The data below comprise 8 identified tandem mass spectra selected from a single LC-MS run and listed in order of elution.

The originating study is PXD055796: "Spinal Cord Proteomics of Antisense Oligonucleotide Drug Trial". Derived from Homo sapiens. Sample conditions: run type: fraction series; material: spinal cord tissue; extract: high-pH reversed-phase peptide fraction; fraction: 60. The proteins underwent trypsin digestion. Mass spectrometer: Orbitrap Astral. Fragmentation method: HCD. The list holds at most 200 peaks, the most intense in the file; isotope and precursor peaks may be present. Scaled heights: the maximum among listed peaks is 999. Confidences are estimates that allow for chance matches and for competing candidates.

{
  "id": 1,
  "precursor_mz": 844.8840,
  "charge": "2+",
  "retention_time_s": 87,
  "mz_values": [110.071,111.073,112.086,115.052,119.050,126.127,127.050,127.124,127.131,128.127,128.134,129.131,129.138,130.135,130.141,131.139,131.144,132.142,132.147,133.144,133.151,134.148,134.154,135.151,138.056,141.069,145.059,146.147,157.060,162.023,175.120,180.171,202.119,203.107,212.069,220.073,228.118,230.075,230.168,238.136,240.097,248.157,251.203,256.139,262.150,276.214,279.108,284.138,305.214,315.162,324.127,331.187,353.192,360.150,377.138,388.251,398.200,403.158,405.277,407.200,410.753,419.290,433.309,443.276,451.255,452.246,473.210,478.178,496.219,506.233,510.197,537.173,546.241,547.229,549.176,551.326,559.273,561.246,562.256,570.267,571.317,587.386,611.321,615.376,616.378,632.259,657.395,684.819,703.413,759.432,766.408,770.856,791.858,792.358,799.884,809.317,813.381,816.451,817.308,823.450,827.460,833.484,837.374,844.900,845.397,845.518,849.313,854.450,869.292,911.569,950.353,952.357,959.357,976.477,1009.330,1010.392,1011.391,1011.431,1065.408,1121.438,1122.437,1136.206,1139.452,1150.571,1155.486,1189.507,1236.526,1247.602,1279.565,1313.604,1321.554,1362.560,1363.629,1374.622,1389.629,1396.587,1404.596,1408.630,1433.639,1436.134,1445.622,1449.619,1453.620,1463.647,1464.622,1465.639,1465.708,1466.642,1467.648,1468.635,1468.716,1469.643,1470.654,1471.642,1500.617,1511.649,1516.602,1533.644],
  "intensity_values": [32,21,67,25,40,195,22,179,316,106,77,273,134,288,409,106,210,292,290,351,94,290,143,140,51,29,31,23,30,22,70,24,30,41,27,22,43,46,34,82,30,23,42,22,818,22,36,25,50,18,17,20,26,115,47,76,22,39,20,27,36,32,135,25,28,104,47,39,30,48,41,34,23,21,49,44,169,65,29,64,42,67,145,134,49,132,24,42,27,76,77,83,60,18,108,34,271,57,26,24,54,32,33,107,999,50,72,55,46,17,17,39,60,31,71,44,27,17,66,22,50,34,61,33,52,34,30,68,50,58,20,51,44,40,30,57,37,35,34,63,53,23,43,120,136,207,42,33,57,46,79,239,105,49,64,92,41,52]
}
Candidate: [TMTpro]-M[Oxidation]VQSGGC[Carbamidomethyl]SANDSR
Match probability: 99%
Close rivals: none close
Share of listed intensity explained: 46% | Cleavages seen: 7 of 12
Matched peaks: y1+ +R 175.120; y2+ +S 262.150; y5+ +AND 562.256; y7+ +C[Carbamidomethyl]S 809.317; y10+ +SGG 1010.392; b1+ +[TMTpro]-M[Oxidation] 452.246; b4+ +VQS 766.408; y3-NH3+ 360.150; y4-H2O+ 473.210; y6-NH3+ 632.259; y8-NH3+ 849.313; b3-CH4SO+ 615.376; b5-CH4SO+ 759.432; b6-CH4SO+ 816.451; b7-CH4SO+ 976.477; R-NH3 immonium 112.086; cleaved tag 305.214; reporter 126.127; reporter 127.124; reporter 127.131; reporter 128.127; reporter 128.134; reporter 129.131; reporter 129.138; reporter 130.135; reporter 130.141; reporter 131.139; reporter 131.144; reporter 132.142; reporter 132.147; reporter 133.144; reporter 133.151; reporter 134.148; reporter 134.154; reporter 135.151; b3-CH4SO+ M+1 616.378; y10+ M+1 1011.391

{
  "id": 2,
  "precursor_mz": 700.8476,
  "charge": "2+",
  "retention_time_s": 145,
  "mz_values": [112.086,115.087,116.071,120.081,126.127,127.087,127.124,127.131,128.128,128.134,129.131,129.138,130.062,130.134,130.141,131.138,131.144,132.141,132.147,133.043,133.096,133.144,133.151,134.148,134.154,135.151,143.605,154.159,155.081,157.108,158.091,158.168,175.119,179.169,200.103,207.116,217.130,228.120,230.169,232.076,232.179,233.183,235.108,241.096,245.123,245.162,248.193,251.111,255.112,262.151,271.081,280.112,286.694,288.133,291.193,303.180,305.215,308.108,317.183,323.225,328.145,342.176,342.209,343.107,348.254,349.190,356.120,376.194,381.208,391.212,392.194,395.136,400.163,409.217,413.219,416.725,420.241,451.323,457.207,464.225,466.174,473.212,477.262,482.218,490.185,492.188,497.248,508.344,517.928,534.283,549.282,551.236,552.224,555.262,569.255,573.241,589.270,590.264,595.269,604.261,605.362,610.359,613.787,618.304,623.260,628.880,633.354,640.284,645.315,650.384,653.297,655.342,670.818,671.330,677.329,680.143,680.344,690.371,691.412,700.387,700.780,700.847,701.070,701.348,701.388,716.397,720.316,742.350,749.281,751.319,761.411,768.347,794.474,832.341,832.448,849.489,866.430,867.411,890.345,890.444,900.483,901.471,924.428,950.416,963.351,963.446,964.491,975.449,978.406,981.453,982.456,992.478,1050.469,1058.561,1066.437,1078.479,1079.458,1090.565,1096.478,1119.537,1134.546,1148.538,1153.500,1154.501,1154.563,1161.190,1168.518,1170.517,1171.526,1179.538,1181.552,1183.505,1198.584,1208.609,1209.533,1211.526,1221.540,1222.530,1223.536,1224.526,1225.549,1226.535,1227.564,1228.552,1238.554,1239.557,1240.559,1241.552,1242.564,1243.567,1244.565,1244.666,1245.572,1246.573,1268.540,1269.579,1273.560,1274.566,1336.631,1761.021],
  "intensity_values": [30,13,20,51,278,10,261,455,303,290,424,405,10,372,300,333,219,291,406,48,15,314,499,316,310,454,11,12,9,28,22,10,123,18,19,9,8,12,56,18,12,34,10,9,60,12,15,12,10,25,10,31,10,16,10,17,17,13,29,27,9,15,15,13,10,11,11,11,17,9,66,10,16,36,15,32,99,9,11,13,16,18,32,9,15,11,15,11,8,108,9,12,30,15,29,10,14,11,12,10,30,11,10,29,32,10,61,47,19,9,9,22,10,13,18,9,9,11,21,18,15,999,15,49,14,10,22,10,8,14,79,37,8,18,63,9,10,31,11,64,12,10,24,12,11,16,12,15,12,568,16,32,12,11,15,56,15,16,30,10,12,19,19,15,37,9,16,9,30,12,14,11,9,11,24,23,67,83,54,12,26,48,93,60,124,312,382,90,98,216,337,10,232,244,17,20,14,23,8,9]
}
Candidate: [TMTpro]-DGGVQAC[Carbamidomethyl]FSR
Match probability: 99%
Close rivals: none close
Share of listed intensity explained: 68% | Cleavages seen: 9 of 9
Matched peaks: y1+ +R 175.119; y2+ +S 262.151; y3+ +F 409.217; y4+ +C[Carbamidomethyl] 569.255; y5+ +A 640.284; y6+ +Q 768.347; y7+ +V 867.411; y8+ +G 924.428; y9+ +G 981.453; b1+ +[TMTpro]-D 420.241; b2+ +G 477.262; b3+ +G 534.283; b4+ +V 633.354; b5+ +Q 761.411; b6+ +A 832.448; b7+ +C[Carbamidomethyl] 992.478; y1-H2O+ 157.108; y1-NH3+ 158.091; y2-NH3+ 245.123; y3-H2O+ 391.212; y3-NH3+ 392.194; y4-H2O+ 551.236; y4-NH3+ 552.224; y5-NH3+ 623.260; y6-NH3+ 751.319; y9-H2O+ 963.446; b7-NH3+ 975.449; a4+ 605.362; parent++ 700.847; internal-GGVQ 342.176; internal-C[Carbamidomethyl]FS 395.136; internal-AC[Carbamidomethyl]FS 466.174; R-NH3 immonium 112.086; F immonium 120.081; C(cam) immonium 133.043; cleaved tag 305.215; reporter 126.127; reporter 127.124; reporter 127.131; reporter 128.128; reporter 128.134; reporter 129.131; reporter 129.138; reporter 130.134; reporter 130.141; reporter 131.138; reporter 131.144; reporter 132.141; reporter 132.147; reporter 133.144; reporter 133.151; reporter 134.148; reporter 134.154; reporter 135.151; parent++ M+1 701.348; y9+ M+1 982.456

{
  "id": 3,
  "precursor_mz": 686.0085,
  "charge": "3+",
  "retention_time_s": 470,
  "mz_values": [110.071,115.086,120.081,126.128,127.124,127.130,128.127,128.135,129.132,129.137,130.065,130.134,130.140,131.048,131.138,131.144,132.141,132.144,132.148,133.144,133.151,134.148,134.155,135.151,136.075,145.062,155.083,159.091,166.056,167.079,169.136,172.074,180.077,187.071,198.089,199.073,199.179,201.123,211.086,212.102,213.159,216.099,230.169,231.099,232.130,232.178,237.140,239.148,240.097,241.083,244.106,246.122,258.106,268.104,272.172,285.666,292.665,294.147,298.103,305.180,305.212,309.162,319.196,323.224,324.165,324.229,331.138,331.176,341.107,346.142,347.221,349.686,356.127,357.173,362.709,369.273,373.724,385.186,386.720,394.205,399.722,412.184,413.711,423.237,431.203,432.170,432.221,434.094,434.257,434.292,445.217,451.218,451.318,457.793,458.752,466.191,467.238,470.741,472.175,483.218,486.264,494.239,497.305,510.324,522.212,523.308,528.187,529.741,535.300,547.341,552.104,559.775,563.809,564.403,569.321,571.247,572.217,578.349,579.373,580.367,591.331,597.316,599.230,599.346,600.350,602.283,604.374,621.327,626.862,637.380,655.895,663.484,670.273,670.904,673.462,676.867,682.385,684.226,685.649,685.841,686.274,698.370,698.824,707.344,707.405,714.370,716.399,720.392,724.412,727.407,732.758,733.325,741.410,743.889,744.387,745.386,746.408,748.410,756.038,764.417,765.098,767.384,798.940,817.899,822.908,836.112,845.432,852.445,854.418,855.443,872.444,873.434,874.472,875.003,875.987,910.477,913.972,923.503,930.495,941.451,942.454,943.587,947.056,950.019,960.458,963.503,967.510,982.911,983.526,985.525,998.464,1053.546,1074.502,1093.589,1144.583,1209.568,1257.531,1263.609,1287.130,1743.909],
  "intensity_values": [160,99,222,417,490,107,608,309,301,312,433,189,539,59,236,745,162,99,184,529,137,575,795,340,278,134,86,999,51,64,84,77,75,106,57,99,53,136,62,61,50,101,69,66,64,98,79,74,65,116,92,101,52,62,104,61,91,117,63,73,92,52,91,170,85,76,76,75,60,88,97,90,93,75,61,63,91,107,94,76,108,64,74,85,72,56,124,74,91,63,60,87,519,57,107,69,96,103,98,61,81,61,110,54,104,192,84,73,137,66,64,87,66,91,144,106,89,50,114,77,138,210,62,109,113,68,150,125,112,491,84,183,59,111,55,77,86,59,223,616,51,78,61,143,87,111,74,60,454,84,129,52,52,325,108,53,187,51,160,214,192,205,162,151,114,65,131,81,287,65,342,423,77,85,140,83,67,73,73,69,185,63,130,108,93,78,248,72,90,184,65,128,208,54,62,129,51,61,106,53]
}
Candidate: [TMTpro]-EYFESWGESGEK[TMTpro]
Match probability: 99%
Close rivals: none close
Share of listed intensity explained: 42% | Cleavages seen: 9 of 11
Matched peaks: y1+ +K[TMTpro] 451.318; y2+ +E 580.367; y3+ +G 637.380; y3++ 319.196; y4+ +S 724.412; y4++ 362.709; y6+ +GE 910.477; b1+ +[TMTpro]-E 434.257; b2+ +Y 597.316; b4+ +FE 873.434; b5+ +S 960.458; y1-NH3+ 434.292; b5-H2O+ 942.454; a2+ 569.321; a3+ 716.399; a4+ 845.432; internal-SWG 331.138; F immonium 120.081; Y immonium 136.075; W immonium 159.091; cleaved tag 305.212; reporter 126.128; reporter 127.124; reporter 127.130; reporter 128.127; reporter 128.135; reporter 129.132; reporter 129.137; reporter 130.134; reporter 130.140; reporter 131.138; reporter 131.144; reporter 132.141; reporter 132.144; reporter 132.148; reporter 133.144; reporter 133.151; reporter 134.148; reporter 134.155; reporter 135.151

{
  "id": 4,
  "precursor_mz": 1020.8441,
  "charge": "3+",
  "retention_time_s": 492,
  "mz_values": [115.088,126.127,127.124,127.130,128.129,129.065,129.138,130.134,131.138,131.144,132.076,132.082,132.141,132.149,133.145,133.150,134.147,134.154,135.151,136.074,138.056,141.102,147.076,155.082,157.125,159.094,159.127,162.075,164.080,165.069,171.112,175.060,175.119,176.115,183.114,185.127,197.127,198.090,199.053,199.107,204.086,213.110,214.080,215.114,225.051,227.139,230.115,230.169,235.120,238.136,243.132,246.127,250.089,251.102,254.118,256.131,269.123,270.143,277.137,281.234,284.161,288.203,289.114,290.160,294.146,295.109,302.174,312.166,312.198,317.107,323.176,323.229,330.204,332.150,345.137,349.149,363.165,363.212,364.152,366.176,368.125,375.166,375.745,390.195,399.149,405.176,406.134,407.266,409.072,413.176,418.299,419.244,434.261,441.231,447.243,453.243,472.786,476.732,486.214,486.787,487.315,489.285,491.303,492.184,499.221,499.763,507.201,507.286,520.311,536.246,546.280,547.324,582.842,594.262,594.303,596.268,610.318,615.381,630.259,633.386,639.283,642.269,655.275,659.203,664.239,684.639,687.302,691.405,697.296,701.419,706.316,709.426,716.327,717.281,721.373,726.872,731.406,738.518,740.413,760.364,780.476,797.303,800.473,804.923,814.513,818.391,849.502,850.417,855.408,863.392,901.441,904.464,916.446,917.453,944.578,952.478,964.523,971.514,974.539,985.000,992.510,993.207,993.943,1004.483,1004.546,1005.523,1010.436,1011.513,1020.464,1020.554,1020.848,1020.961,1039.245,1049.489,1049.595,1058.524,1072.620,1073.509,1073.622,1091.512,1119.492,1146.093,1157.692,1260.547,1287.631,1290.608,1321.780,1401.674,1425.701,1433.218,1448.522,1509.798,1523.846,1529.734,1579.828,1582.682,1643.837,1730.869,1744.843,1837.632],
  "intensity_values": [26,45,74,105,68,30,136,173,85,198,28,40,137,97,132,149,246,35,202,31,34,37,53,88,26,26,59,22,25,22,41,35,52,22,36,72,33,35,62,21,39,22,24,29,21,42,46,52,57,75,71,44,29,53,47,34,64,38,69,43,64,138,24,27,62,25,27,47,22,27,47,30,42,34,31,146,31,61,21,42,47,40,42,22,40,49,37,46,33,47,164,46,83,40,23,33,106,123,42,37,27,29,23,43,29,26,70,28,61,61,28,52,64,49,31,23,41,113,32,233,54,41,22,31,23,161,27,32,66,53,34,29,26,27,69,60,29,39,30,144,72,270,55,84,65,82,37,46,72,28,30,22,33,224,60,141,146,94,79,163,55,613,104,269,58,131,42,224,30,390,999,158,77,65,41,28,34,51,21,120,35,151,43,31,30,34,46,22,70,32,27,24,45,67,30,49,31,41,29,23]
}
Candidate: [TMTpro]-SQLPTLEQDGGTQNPVSSPGMSQELR
Match probability: 90%
Close rivals: none close
Share of listed intensity explained: 31% | Cleavages seen: 12 of 25
Matched peaks: y1+ +R 175.119; y2+ +L 288.203; y8+ 917.453; y9+ +S 1004.483; y10+ +S 1091.512; y12+ +PV 1287.631; y13+ +N 1401.674; y14+ +Q 1529.734; y17+ +GGT 1744.843; b2+ +[TMTpro]-SQ 520.311; b3+ +L 633.386; b6+ +PTL 944.578; y10-H2O+ 1073.509; b3-H2O+ 615.381; parent+++ 1020.848; reporter 126.127; reporter 127.124; reporter 127.130; reporter 128.129; reporter 129.138; reporter 130.134; reporter 131.138; reporter 131.144; reporter 132.141; reporter 132.149; reporter 133.145; reporter 133.150; reporter 134.147; reporter 134.154; reporter 135.151

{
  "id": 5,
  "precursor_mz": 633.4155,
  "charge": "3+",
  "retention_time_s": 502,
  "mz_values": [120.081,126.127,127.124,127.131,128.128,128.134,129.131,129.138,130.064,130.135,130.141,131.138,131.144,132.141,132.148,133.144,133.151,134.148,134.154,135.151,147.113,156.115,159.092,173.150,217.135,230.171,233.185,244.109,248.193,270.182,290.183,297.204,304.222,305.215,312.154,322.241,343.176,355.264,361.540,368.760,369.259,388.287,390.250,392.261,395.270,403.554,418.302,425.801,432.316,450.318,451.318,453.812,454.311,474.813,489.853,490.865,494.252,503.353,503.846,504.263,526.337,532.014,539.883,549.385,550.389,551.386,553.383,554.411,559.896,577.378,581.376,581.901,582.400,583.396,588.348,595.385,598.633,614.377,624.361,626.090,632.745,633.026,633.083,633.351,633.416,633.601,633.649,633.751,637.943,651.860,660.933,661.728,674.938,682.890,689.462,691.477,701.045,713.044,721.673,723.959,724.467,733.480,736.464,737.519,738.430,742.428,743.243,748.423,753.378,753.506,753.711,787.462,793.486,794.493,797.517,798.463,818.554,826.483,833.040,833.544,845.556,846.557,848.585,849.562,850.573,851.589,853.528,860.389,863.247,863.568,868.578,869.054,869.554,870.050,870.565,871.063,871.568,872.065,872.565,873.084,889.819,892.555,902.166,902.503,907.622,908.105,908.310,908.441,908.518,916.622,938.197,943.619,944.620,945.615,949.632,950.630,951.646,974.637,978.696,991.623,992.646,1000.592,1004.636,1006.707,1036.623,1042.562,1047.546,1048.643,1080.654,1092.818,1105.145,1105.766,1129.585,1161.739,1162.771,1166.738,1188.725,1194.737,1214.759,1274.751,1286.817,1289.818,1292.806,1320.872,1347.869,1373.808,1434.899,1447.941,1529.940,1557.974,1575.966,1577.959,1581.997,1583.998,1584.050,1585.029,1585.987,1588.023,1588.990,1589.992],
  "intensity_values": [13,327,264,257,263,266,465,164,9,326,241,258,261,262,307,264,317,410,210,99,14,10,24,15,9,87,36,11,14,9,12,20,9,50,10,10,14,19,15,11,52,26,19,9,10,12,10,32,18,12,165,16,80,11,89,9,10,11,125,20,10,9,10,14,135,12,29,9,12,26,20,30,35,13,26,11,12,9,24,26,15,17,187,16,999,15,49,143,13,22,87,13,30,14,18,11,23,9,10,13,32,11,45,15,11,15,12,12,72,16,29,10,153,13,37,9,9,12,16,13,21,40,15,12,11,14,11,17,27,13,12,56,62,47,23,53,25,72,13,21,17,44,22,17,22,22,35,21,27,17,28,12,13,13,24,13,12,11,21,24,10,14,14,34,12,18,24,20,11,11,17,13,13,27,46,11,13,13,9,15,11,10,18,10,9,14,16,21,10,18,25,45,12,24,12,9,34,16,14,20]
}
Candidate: [TMTpro]-K[TMTpro]IGVVGWVK[TMTpro]
Match probability: 99%
Close rivals: none close
Share of listed intensity explained: 71% | Cleavages seen: 8 of 8
Matched peaks: y1+ +K[TMTpro] 451.318; y2+ +V 550.389; y3+ +W 736.464; y4+ +G 793.486; y5+ +V 892.555; y6+ +V 991.623; y7+ +G 1048.643; y8+ +I 1161.739; y8++ 581.376; b1+ +[TMTpro]-K[TMTpro] 737.519; b1++ 369.259; b2++ +I 425.801; b3+ +G 907.622; b3++ 454.311; b4+ +V 1006.707; b4++ 503.846; b5+ +V 1105.766; b5++ 553.383; b6+ +G 1162.771; b6++ 581.901; b7++ +W 674.938; b8+ +V 1447.941; b8++ 724.467; a4+ 978.696; parent+++ 633.416; internal-IGV 270.182; internal-VGW 343.176; W immonium 159.092; cleaved tag 305.215; reporter 126.127; reporter 127.124; reporter 127.131; reporter 128.128; reporter 128.134; reporter 129.131; reporter 129.138; reporter 130.135; reporter 130.141; reporter 131.138; reporter 131.144; reporter 132.141; reporter 132.148; reporter 133.144; reporter 133.151; reporter 134.148; reporter 134.154; reporter 135.151; b6++ M+1 582.400; parent+++ M+1 633.751; y4+ M+1 794.493

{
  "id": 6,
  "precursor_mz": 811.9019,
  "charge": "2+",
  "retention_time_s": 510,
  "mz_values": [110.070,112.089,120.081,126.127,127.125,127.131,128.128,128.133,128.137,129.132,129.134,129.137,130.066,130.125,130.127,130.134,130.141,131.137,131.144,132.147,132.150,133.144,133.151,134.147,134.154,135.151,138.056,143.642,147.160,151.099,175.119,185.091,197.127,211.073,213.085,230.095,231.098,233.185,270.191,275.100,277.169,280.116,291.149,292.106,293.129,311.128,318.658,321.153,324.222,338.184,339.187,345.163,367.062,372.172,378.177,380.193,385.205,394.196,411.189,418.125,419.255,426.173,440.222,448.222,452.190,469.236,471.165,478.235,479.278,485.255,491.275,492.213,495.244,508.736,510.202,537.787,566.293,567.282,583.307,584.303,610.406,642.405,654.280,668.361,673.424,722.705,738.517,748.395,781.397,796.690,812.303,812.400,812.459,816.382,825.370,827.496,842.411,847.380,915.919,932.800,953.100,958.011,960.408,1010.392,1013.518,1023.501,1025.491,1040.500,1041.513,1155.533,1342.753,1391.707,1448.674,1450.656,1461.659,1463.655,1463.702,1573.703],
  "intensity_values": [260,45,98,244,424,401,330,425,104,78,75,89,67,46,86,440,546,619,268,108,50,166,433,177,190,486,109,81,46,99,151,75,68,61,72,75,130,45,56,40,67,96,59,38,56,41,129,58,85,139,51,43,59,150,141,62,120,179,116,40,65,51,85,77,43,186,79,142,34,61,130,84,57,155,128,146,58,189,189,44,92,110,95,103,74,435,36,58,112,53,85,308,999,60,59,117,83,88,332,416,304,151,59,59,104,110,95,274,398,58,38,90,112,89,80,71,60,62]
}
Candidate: [TMTpro]-YDPTIEDFYR
Match probability: 90%
Close rivals: none close
Share of listed intensity explained: 42% | Cleavages seen: 6 of 9
Matched peaks: y1+ +R 175.119; y2+ +Y 338.184; y3+ +F 485.255; y6+ +IED 842.411; y8+ +PT 1040.500; y9+ +D 1155.533; b2+ +[TMTpro]-YD 583.307; b4+ +PT 781.397; b9+ 1448.674; y2-NH3+ 321.153; y6-NH3+ 825.370; R-NH3 immonium 112.089; F immonium 120.081; reporter 126.127; reporter 127.125; reporter 127.131; reporter 128.128; reporter 128.133; reporter 128.137; reporter 129.132; reporter 129.134; reporter 129.137; reporter 130.127; reporter 130.134; reporter 130.141; reporter 131.137; reporter 131.144; reporter 132.147; reporter 132.150; reporter 133.144; reporter 133.151; reporter 134.147; reporter 134.154; reporter 135.151; y2+ M+1 339.187

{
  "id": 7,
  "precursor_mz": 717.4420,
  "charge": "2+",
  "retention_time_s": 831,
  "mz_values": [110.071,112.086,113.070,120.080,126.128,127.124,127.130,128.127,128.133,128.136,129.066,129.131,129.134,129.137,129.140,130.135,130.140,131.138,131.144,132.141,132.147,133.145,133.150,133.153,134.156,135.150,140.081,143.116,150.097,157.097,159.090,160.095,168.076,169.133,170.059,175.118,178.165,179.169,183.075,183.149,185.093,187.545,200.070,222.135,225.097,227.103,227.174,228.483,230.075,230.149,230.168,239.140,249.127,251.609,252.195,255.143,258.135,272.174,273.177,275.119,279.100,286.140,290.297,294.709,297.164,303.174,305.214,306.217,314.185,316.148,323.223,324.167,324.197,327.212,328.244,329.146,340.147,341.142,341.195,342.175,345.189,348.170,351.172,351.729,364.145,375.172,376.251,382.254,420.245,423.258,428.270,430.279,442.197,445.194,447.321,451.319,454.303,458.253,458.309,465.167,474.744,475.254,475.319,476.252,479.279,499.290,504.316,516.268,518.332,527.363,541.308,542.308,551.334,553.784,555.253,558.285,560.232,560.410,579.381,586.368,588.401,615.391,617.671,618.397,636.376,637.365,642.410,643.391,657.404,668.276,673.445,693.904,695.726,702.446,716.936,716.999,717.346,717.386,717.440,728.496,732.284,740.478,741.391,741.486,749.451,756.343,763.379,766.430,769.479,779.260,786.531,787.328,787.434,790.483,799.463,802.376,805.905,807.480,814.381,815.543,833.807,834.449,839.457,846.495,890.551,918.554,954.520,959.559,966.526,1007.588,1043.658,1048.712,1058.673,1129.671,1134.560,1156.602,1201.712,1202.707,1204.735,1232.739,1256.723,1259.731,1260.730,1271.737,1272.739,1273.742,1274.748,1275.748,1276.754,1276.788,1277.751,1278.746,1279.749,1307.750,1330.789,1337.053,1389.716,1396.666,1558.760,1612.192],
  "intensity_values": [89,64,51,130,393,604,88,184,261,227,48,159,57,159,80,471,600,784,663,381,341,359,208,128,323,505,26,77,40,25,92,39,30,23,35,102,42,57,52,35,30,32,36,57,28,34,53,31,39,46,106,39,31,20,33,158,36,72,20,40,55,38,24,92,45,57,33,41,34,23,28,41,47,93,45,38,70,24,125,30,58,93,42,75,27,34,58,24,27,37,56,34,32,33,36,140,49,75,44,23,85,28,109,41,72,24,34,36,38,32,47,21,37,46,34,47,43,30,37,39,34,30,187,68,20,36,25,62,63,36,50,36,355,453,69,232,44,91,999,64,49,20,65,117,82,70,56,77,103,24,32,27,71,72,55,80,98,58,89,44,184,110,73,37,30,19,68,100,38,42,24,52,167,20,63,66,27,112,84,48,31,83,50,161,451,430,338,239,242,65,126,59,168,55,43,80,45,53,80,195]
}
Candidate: [TMTpro]-AVLNLLFSPR
Match probability: 99%
Close rivals: none close
Share of listed intensity explained: 48% | Cleavages seen: 7 of 9
Matched peaks: y1+ +R 175.118; y2+ +P 272.174; y7+ 846.495; y8+ +L 959.559; b1+ +[TMTpro]-A 376.251; b2+ +V 475.319; b3+ +L 588.401; b4+ +N 702.446; b5+ +L 815.543; y2-NH3+ 255.143; y3-H2O+ 341.195; y3-NH3+ 342.175; b7-NH3+ 1058.673; a2+ 447.321; a3+ 560.410; parent++ 717.440; R-NH3 immonium 112.086; F immonium 120.080; cleaved tag 305.214; reporter 126.128; reporter 127.124; reporter 127.130; reporter 128.127; reporter 128.133; reporter 128.136; reporter 129.131; reporter 129.134; reporter 129.137; reporter 129.140; reporter 130.135; reporter 130.140; reporter 131.138; reporter 131.144; reporter 132.141; reporter 132.147; reporter 133.145; reporter 133.150; reporter 133.153; reporter 134.156; reporter 135.150; y2+ M+1 273.177

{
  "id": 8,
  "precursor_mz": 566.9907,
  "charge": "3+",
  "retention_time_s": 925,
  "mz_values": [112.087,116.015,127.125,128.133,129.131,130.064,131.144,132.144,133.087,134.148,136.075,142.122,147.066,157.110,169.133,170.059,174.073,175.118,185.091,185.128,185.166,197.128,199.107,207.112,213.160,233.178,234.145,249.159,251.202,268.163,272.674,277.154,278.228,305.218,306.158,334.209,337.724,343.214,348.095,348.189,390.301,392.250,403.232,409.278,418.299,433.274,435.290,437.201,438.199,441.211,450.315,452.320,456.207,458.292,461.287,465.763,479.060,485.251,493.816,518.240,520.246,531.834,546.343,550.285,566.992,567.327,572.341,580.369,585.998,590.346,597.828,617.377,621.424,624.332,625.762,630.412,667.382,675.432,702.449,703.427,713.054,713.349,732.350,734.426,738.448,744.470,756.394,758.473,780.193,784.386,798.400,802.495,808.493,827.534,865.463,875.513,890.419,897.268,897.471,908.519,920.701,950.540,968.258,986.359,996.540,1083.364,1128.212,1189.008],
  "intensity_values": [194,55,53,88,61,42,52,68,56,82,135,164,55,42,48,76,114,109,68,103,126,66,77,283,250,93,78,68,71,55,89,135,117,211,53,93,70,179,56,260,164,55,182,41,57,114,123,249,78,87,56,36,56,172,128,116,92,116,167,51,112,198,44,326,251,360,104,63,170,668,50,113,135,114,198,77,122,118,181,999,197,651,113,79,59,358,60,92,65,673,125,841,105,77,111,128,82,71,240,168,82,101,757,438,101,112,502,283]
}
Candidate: [TMTpro]-SPTLVIAYLMMR
Match probability: 99%
Close rivals: none close
Share of listed intensity explained: 39% | Cleavages seen: 10 of 11
Matched peaks: y1+ +R 175.118; y2+ +M 306.158; y3+ +M 437.201; y4+ +L 550.285; y5+ +Y 713.349; y6+ +A 784.386; y7+ +I 897.471; y8+ +V 996.540; b1+ +[TMTpro]-S 392.250; b3+ +PT 590.346; b4+ +L 703.427; b5+ +V 802.495; y1-H2O+ 157.110; b3-H2O+ 572.341; parent+++ 566.992; R-NH3 immonium 112.087; Y immonium 136.075; cleaved tag 305.218; reporter 127.125; reporter 128.133; reporter 129.131; reporter 131.144; reporter 132.144; reporter 134.148; parent+++ M+1 567.327